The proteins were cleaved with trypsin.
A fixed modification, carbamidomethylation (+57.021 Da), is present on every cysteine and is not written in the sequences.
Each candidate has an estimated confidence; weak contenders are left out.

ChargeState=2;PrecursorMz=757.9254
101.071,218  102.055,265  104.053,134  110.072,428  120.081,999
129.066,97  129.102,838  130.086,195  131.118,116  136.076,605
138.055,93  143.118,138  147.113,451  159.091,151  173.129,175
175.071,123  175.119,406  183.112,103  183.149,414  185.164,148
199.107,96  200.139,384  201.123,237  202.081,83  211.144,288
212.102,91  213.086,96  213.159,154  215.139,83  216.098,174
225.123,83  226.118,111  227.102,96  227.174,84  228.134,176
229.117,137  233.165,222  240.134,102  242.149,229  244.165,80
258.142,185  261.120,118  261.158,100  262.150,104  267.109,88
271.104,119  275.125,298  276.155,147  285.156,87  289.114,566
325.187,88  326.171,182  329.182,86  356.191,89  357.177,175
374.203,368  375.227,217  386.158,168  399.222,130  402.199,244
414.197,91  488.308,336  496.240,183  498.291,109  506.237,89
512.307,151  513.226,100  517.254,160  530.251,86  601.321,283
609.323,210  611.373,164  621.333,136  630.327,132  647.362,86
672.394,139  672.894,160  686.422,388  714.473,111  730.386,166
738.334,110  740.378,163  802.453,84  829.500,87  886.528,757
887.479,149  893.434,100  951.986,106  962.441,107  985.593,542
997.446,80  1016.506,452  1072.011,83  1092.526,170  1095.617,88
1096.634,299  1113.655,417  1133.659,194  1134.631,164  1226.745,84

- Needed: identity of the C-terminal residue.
  Lysine, K.

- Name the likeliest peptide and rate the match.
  {"SSNIQVGDLILVEK": 0.99}

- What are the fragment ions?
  {"y1-H2O+": 129.102, "y8+": 886.528, "b3+": 289.114, "y9+": 985.593, "y1+": 147.113, "y10+": 1113.655, "a4+": 374.203, "y4+": 488.308, "y10-NH3+": 1096.634, "Imm-E": 102.055, "b4+": 402.199, "Imm-Q": 101.071, "y3+": 375.227, "y1-NH3+": 130.086, "y2-H2O+": 258.142, "y2+": 276.155, "internal GDLI": 399.222, "b2+": 175.071, "b3-H2O+": 271.104, "a3+": 261.120, "y6+": 714.473, "b5-NH3+": 513.226, "internal NIQ": 356.191, "y7+": 829.500, "internal QVG": 285.156, "b5+": 530.251, "y11+": 1226.745}

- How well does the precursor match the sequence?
  With a calculated m/z of 757.9249, the error comes to +0.7 ppm.

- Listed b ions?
  b2, b3, b4 and b5.

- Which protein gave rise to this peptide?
  Probable phospholipid-transporting ATPase IIA (Atp9a, O70228), residues 152 to 165.